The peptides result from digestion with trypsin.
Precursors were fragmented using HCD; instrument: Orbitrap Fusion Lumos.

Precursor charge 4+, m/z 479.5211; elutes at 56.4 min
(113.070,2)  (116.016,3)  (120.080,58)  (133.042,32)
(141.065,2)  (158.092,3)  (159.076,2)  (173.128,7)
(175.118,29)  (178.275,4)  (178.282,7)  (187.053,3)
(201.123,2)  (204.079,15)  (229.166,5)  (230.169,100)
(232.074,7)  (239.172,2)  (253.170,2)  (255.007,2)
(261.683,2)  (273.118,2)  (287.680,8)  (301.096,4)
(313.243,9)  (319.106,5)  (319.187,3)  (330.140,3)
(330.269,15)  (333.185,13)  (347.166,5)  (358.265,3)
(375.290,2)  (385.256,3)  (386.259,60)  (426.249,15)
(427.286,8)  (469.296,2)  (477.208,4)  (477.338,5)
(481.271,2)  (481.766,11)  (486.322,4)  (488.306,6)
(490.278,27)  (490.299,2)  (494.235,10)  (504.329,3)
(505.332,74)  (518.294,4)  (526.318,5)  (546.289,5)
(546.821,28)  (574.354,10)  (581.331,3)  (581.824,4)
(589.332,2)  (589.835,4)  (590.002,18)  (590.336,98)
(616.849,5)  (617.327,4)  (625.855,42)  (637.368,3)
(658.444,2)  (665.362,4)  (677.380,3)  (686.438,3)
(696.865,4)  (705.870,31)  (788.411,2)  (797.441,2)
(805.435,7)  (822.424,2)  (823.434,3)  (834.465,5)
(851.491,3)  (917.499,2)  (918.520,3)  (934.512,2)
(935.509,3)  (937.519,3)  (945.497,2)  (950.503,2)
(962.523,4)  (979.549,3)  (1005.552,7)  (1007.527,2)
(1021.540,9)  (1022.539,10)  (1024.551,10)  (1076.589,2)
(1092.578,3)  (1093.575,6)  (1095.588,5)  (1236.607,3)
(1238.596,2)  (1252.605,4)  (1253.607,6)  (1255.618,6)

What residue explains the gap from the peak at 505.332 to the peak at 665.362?
Subtraction gives 160.030, which matches the residue mass of cysteine (C) with carbamidomethylation (160.031).

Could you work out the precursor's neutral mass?
First m/z − 1.00728, then × 4: 1914.055 Da.

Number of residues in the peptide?
It contains 12 residues.

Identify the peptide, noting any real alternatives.
FK(tmt)C(cam)ASLQK(tmt)FGDR
Certainty: 0.99
Next best: none

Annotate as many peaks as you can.
- 175.118: y1
- 347.166: y3
- 494.235: y4
- 851.491: y5
- 426.249: y5²⁺
- 979.549: y6
- 490.278: y6²⁺
- 546.821: y7²⁺
- 590.336: y8²⁺
- 625.855: y9²⁺
- 705.870: y10²⁺
- 590.002: y11³⁺
- 505.332: b2
- 253.170: b2²⁺
- 665.362: b3
- 333.185: b3²⁺
- 823.434: b5
- 158.092: y1-NH3
- 273.118: y2-NH3
- 330.140: y3-NH3
- 477.208: y4-NH3
- 834.465: y5-NH3
- 962.523: y6-NH3
- 481.271: y6-H2O²⁺
- 481.766: y6-NH3²⁺
- 581.331: y8-H2O²⁺
- 581.824: y8-NH3²⁺
- 616.849: y9-H2O²⁺
- 696.865: y10-H2O²⁺
- 488.306: b2-NH3
- 477.338: a2
- 637.368: a3
- 141.065: int(AS-H2O)
- 159.076: int(AS)
- 173.128: int(SL-CO)
- 201.123: int(SL)
- 204.079: int(C(cam)A-CO)
- 232.074: int(C(cam)A)
- 301.096: int(C(cam)AS-H2O)
- 319.106: int(C(cam)AS)
- 486.322: int(QK(tmt))
- 490.299: int(K(tmt)C(cam)-CO)
- 518.294: int(K(tmt)C(cam))
- 589.332: int(K(tmt)C(cam)A)
- 677.380: int(K(tmt)FGD)
- 686.438: int(SLQK(tmt))
- 120.080: immonium F
- 133.042: immonium C(cam)
- 230.169: whole tag

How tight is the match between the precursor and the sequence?
Computed m/z 479.5211, giving +0.1 ppm error.

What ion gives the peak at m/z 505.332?
m/z 505.332 is assigned as b2, that is, the first 2 residues (FK), charge 1+.